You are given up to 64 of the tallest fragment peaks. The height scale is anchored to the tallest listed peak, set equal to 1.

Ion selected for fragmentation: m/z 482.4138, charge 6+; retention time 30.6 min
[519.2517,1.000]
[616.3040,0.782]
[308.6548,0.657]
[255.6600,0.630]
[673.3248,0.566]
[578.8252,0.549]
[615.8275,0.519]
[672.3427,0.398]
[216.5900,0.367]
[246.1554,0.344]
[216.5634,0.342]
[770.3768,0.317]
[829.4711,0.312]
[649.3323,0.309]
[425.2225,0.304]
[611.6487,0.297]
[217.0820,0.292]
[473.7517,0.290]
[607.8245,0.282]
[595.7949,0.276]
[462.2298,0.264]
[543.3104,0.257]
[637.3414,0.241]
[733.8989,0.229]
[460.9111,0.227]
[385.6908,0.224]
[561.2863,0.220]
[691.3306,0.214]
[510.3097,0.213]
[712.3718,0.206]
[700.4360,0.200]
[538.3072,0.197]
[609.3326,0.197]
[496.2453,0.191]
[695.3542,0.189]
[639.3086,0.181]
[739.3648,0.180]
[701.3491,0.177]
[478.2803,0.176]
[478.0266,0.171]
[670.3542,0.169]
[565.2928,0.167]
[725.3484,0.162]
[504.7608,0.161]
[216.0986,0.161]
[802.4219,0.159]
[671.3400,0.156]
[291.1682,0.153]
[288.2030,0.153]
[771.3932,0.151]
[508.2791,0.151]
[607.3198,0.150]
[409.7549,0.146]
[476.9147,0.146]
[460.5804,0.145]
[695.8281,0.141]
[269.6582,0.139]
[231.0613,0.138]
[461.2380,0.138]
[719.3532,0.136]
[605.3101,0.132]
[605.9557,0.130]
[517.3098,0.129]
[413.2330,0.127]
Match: GGRPGLSSLPPRGPHHLDNSSPGPGSEAR (prob. 90%)
PTMs: none
Elemental formula: C121H193N43O40
Calculated monoisotopic mass: 2888.4390 Da
Precursor mass error: +0.0 ppm
Explained intensity: 37%
Bond coverage: 13 of 28
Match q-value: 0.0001
Protein match: Ataxin-2-like protein (Atxn2l, Q7TQH0)
Observed mass: 2888.439 Da
Peak identities: 246.1554: y2; 462.2298: y4; 519.2517: y5; 616.3040: y6; 308.6548: y6^2; 673.3248: y7; 770.3768: y8; 385.6908: y8^2; 425.2225: b5; 538.3072: b6; 269.6582: b6^2; 712.3718: b8; 413.2330: b9^2; 733.8989: b15^2; 802.4219: b16^2; 649.3323: b19^3; 510.3097: a6

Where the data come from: The sample originates from Mus musculus. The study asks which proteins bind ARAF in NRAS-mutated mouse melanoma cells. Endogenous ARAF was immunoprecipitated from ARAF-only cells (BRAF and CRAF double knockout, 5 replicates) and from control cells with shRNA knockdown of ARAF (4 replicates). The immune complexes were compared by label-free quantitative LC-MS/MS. Conditions of this sample: strain: NRAS-mutated mouse melanoma cells; material: cultured melanoma cells; medium: HAM F-12 with 10% fetal bovine serum; extract: anti-ARAF immunoprecipitation, on-bead tryptic digest. Peptides were produced with trypsin as the protease. Acquisition details: instrument Q Exactive HF-X, fragmentation HCD.